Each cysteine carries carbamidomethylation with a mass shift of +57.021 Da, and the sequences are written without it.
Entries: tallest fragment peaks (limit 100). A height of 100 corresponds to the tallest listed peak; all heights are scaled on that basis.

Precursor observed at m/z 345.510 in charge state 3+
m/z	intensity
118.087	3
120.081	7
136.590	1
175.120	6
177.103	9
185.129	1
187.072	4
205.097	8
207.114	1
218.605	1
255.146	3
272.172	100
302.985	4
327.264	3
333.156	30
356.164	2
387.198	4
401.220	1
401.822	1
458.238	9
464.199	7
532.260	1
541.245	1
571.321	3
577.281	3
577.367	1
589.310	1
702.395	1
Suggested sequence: GFQMLADPR (confidence 0.99)
Calculated mass: 1033.5015 Da
Cleavages seen: 7 of 8
From protein: COMM domain-containing protein 3 (COMMD3, Q9UBI1)
Protein's organism: Homo sapiens
Neutral mass: 1033.508 Da
Order not fixed by the main ion series: G1-F2
Assignments:
120.081 → imm. F
136.590 → y2++
175.120 → y1
177.103 → a2
185.129 → int. LA
187.072 → int. AD
205.097 → b2
255.146 → y2-NH3
272.172 → y2
333.156 → b3
387.198 → y3
458.238 → y4
464.199 → b4
571.321 → y5
577.281 → b5

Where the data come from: Taxonomy: Homo sapiens. The protease used was trypsin. Fragmented by HCD.